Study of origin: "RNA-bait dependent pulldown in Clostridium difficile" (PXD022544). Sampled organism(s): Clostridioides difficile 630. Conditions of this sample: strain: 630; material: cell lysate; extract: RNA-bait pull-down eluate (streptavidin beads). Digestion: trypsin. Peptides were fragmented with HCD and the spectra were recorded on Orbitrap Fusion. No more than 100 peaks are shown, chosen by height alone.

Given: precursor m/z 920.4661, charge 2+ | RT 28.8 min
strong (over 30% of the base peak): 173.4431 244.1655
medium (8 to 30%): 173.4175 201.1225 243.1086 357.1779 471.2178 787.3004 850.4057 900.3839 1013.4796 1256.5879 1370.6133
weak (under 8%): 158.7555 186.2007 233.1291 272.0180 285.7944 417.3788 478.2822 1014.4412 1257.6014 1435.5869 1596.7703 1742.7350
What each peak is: 244.1655 [y2+], 357.1779 [b3+], 471.2178 [b4+], 1370.6133 [b11+], 1596.7703 [b13+], 201.1225 [a2+], 478.2822 [HNII internal]
Top candidate: DIQNLYNEEHNIIPK, probability 90%
Modifications: none
Elemental formula: C81H126N22O27
Precursor error: +0.7 ppm
Matched intensity: 32%
Bonds covered: 4 of 14
Species: Clostridioides difficile
Observed mass: 1838.918 Da